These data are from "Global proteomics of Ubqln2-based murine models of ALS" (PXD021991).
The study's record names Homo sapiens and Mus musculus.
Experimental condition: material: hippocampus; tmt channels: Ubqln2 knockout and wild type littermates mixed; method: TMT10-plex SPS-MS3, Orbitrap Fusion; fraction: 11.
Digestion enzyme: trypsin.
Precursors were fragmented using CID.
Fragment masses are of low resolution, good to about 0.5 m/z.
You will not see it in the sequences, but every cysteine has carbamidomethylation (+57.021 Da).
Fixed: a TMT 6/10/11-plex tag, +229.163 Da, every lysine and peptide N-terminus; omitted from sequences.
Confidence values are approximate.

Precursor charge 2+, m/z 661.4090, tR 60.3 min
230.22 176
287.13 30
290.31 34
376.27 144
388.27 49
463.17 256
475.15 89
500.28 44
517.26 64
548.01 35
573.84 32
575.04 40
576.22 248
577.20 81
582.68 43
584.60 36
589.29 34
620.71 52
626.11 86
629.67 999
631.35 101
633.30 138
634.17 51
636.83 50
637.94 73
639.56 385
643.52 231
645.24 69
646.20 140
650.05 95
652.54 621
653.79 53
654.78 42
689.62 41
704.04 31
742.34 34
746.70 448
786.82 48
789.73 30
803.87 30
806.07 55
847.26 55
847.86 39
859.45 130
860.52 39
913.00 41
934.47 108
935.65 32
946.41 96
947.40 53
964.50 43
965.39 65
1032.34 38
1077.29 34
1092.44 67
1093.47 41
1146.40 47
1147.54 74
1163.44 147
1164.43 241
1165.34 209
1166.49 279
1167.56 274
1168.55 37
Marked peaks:
parent-H2O++ 652.54
y(2) 463.17
b(4) or y(3) 576.22
y(1) 376.27
b(5) 633.30
b(7) 859.45
y(7) 934.47
b(8) 946.41
b(3) 475.15
b(8) isotope 947.40
b(5) isotope 634.17
b(2) 388.27
b(7) isotope 860.52
y(7) isotope 935.65
b(1) 287.13
Best match: GTSTGIISK (very strong, 99%)
Mods: only the fixed ones; Elemental formula: C52[13C]8H106N12[15N]2O18; Calculated monoisotopic mass: 1320.8019 Da; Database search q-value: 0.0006